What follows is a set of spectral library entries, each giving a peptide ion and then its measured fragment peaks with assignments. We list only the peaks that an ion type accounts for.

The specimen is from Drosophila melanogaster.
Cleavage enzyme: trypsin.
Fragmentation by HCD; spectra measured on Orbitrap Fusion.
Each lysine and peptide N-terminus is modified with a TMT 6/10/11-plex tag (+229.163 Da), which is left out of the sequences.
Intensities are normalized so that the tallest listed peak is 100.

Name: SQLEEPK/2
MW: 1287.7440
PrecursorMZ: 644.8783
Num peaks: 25
230.170 62 whole tag
289.207 8 a1
317.202 22 b1
376.276 12 y1
417.266 9 a2
427.250 4 b2-H2O
445.261 32 b2
473.328 100 y2
530.350 11 a3
558.345 18 b3
584.361 9 y3-H2O
602.372 15 y3
635.875 10 precursor-H2O++
659.393 8 a4
687.388 38 b4
713.404 3 y4-H2O
731.415 14 y4
788.436 14 a5
798.421 2 b5-H2O
816.431 48 b5
844.499 10 y5
913.484 2 b6
954.547 1 y6-H2O
955.531 2 y6-NH3
972.557 4 y6
Conf.: near certain